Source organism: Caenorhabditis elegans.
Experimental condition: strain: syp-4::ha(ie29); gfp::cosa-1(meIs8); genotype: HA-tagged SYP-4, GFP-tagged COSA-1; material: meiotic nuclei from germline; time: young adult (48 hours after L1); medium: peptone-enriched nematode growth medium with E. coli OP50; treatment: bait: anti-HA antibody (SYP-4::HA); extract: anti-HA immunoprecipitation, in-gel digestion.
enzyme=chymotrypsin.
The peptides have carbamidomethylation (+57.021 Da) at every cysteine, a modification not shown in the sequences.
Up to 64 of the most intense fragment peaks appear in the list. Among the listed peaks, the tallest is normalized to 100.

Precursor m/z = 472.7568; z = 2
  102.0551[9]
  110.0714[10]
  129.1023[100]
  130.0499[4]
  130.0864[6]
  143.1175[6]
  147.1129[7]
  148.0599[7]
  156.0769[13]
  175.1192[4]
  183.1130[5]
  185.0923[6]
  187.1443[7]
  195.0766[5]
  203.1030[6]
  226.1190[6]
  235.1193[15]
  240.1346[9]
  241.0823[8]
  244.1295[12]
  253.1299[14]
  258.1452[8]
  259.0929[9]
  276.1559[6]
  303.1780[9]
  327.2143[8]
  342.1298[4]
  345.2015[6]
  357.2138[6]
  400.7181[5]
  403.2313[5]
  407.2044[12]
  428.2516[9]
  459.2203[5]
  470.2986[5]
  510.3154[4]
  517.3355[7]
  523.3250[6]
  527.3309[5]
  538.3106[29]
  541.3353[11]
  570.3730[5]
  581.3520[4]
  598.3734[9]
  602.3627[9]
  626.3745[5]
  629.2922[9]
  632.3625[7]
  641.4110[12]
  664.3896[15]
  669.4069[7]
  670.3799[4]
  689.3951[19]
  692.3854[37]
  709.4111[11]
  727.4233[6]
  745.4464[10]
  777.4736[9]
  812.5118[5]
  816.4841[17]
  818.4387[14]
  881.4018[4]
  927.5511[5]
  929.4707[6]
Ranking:
#1 AVRPNPGPH, probability 0.99
Modifications: none; Theoretical neutral mass: 943.4988 Da; Error: +0.3 ppm; Intensity explained: 25%; Backbone bonds with an ion: 4 of 8; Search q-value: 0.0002; Protein: Small ribosomal subunit protein eS4 (rps-4, Q9N3X2); Protein's organism: Caenorhabditis elegans; Neutral mass: 943.499 Da; Peptide ends: one end was not made by the enzyme
Fragment assignments: [(156.0769, "y(1)"), (253.1299, "y(2)"), (407.2044, "y(4)"), (327.2143, "b(3)"), (538.3106, "b(5)"), (692.3854, "b(7)"), (235.1193, "y(2)-H2O"), (143.1175, "a(2)"), (510.3154, "a(5)"), (664.3896, "a(7)"), (110.0714, "immonium H")]